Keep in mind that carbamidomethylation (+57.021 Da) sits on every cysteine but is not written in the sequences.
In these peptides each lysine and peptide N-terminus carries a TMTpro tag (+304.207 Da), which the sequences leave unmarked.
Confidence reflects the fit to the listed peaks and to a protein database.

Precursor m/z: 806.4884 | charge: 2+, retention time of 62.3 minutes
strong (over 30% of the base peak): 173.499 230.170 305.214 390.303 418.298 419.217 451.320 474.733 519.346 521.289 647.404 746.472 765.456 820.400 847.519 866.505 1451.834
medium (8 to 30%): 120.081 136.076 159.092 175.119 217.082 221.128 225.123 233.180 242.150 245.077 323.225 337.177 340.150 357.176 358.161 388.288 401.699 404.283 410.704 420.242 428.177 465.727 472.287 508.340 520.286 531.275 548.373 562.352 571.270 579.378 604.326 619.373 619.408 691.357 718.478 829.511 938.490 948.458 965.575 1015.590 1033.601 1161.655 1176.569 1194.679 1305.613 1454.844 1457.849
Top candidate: ITQVTWQK
Est. probability: 0.99
Runners-up: none found
Modifications: only the fixed ones
Precursor mass error: -1.2 ppm
Matched intensity: 46%
Cleavages seen: 7 of 7
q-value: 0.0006
Protein: Nectin-1 (Nectin1, A6J3U6)
Protein positions: 62-69
Precursor neutral mass: 1610.962 Da
Stretches of unproven order: none
Identified fragments: cleaved tag = 305.214 | y1 = 451.320 | b1 = 418.298 | b3 = 647.404 | y4 = 866.505 | a1 = 390.303 | b4 = 746.472 | b2 = 519.346 | y3 = 765.456 | b5 = 847.519 | y2 = 579.378 | y7 = 1194.679 | y5 = 965.575 | y2-NH3 = 562.352 | b6-H2O = 1015.590 | a4 = 718.478 | a3 = 619.408 | b5-H2O = 829.511 | b6 = 1033.601 | immonium W = 159.092 | b7 = 1161.655

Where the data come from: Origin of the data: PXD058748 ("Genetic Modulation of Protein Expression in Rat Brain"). The analysed material came from Rattus norvegicus. Sample conditions: material: whole brain. Proteins were digested with trypsin. Run on Orbitrap Fusion, fragmented with HCD.